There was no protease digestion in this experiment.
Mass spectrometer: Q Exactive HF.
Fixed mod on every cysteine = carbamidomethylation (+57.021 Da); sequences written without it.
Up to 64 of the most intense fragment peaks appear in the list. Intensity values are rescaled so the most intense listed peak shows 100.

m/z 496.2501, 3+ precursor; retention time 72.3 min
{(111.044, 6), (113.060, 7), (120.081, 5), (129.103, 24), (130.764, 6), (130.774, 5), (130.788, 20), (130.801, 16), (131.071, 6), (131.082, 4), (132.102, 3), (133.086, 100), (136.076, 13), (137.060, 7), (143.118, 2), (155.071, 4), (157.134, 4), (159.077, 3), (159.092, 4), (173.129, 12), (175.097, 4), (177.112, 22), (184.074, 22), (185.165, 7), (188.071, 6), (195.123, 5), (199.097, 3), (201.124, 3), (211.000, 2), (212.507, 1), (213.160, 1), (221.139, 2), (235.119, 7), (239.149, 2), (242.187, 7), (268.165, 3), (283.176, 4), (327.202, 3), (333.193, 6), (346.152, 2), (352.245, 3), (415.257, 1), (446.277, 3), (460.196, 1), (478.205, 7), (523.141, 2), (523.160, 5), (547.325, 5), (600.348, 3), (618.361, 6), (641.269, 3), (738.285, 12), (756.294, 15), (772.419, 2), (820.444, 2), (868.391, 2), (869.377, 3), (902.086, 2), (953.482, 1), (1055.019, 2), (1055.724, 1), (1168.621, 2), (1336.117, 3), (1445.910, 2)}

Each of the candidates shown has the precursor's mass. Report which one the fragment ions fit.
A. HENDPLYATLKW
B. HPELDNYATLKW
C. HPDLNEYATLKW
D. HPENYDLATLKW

Final answer: D, HPENYDLATLKW.

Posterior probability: 99%
Fragment annotation: 136.076 [immonium Y]; 159.092 [immonium W]; 235.119 [b2]; 333.193 [y2]; 346.152 [b3-H2O]; 446.277 [y3]; 460.196 [b4-H2O]; 478.205 [b4]; 547.325 [y4]; 600.348 [y5-H2O]; 618.361 [y5]; 641.269 [b5]; 738.285 [b6-H2O]; 756.294 [b6]; 869.377 [b7]